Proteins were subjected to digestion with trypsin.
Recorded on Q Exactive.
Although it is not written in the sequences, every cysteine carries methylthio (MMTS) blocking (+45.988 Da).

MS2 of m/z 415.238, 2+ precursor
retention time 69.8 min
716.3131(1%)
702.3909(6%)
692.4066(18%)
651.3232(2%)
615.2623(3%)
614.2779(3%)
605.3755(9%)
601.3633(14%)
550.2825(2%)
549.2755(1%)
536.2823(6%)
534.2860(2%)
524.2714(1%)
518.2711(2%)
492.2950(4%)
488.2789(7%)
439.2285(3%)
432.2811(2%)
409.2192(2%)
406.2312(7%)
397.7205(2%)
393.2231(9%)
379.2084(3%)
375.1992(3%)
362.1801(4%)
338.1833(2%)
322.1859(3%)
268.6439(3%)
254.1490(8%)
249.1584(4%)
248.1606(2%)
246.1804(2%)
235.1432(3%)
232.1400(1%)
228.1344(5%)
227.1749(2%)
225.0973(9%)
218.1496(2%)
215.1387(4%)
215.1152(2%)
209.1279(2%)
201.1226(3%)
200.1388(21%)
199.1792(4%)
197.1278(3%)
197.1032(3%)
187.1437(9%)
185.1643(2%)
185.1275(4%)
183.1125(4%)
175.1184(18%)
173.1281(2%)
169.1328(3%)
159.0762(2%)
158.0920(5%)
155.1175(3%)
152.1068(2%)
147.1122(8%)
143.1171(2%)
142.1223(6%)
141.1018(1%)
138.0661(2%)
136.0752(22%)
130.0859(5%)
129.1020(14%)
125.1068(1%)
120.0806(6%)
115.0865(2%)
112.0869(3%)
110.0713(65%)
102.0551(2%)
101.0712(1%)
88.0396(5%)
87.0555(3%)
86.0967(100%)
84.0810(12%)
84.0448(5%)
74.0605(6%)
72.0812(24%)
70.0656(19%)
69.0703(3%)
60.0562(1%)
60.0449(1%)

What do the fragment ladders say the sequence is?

The precursor, m/z 415.238 with charge state 2+, has neutral mass 828.461 Da.

y fragments, read from the C-terminus, starting with one water and one proton (19.018):
y1 175.1184: +156.1006 = R
y2 232.1400: +57.0216 = G
y3 379.2084: +147.0684 = F
y4 492.2950: +113.0866 = L/I
y5 605.3755: +113.0805 = L/I
y6 692.4066: +87.0311 = S
Delta (MH+ - last y): 137.06 = H

The b series goes from the N-terminus, and its starting value is a proton (1.007):
b2 225.0973: +224.0900 = a gap, perhaps H + S
b3 338.1833: +113.0860 = L/I

Answer: the peptide is HSLLFGR, with calculated mass 828.461 Da. The steps do not tell L from I, so the letters chosen there are not shown by the ladders.

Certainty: 0.99
Ions assigned:
y1: 175.12
y2: 232.14
y3: 379.21
y4: 492.30
y5: 605.38
y6: 692.41
b2: 225.10
b3: 338.18
y1-NH3: 158.09
y2-NH3: 215.12
y3-NH3: 362.18
a2: 197.10
parent-H2O 2+: 406.23
internal SL-CO: 173.13
internal SL-H2O: 183.11
internal LL-CO: 199.18
internal SL: 201.12
internal LL: 227.17
imm. S: 60.04
imm. L/I: 86.10
imm. H: 110.07
imm. R-NH3: 112.09
imm. F: 120.08